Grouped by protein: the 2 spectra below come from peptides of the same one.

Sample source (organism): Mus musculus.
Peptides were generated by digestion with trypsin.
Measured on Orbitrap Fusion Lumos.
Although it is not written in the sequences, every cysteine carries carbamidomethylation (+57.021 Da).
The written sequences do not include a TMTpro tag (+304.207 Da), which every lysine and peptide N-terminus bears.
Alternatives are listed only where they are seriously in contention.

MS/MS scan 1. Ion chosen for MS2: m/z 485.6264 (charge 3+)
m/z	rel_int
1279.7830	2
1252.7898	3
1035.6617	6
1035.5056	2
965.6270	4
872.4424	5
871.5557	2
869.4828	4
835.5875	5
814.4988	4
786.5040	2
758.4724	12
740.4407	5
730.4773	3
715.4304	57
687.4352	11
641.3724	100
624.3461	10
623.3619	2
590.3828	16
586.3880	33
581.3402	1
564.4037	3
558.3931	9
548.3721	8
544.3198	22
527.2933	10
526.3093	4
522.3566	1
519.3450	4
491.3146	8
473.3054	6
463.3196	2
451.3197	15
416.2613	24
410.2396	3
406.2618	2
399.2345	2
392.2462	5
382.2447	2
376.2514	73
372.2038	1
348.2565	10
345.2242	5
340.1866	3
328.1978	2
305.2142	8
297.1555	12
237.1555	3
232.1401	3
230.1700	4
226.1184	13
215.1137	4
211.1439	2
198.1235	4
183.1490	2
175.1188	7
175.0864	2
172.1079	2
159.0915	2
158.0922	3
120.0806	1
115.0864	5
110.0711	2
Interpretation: APLEVPQALGR
Confidence: 0.99
Identified fragments: 641.3724 -> y6, 376.2514 -> b1, 715.4304 -> b4, 586.3880 -> b3, 416.2613 -> y4, 544.3198 -> y5, 226.1184 -> int PQ, 297.1555 -> int PQA, 687.4352 -> a4, 527.2933 -> y5-NH3, 348.2565 -> a1, 624.3461 -> y6-NH3, 558.3931 -> a3, 305.2142 -> tag ion, 175.1188 -> y1, 473.3054 -> b2, 740.4407 -> y7, 345.2242 -> y3, 198.1235 -> int PQ-CO, 814.4988 -> b5, 869.4828 -> y8, 215.1137 -> y2-NH3, 232.1401 -> y2, 410.2396 -> int PQAL, 158.0922 -> y1-NH3, 340.1866 -> int PLE, 328.1978 -> y3-NH3, 786.5040 -> a5, 183.1490 -> int PL-CO, 211.1439 -> int PL, 399.2345 -> y4-NH3

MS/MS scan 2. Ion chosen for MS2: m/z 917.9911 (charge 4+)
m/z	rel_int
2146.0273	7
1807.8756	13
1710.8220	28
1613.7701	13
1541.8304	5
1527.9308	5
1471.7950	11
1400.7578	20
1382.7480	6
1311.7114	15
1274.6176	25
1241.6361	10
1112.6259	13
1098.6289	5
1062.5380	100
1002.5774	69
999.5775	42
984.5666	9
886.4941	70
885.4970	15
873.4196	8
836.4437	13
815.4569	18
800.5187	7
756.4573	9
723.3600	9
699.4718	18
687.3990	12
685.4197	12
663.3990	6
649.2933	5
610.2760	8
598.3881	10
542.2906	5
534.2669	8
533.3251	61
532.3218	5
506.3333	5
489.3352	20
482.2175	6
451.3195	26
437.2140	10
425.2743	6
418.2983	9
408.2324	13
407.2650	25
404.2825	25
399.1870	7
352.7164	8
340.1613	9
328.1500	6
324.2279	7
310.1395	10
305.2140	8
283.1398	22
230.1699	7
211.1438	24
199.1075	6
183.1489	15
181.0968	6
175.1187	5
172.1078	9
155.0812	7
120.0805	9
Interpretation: VEPGQAIPLITVPGQGPPPGGQPDPELLQFCR
Confidence: 0.99
Identified fragments: 1062.5380 -> y8, 886.4941 -> b6, 533.3251 -> b2, 999.5775 -> b7, 1710.8220 -> y15, 1274.6176 -> y10, 404.2825 -> b1, 211.1438 -> int IP, 283.1398 -> int PGQ, 815.4569 -> b5, 183.1489 -> int IP-CO, 1613.7701 -> y14, 1807.8756 -> y16, 836.4437 -> y6, 687.3990 -> b4, 310.1395 -> int PDP, 437.2140 -> int PGQGP, 723.3600 -> y5, 340.1613 -> int PGQG, 120.0805 -> imm F, 305.2140 -> tag ion, 534.2669 -> int PGQGPP, 610.2760 -> y4, 155.0812 -> int PG, 324.2279 -> int IPL, 425.2743 -> int PLIT, 482.2175 -> y3, 175.1187 -> y1
Probably co-isolated: LAPITSDPTEAAAVGAVEASFK [z=3] - 451.3195 -> y1, 489.3352 -> b2, 598.3881 -> y2, 685.4197 -> y3, 699.4718 -> b4, 756.4573 -> y4, 800.5187 -> b5, 885.4970 -> y5, 984.5666 -> y6, 1002.5774 -> b7, 1112.6259 -> y8, 1400.7578 -> b11, 1471.7950 -> b12

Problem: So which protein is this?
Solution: Chondroitin sulfate proteoglycan 4 (Cspg4, Q8VHY0).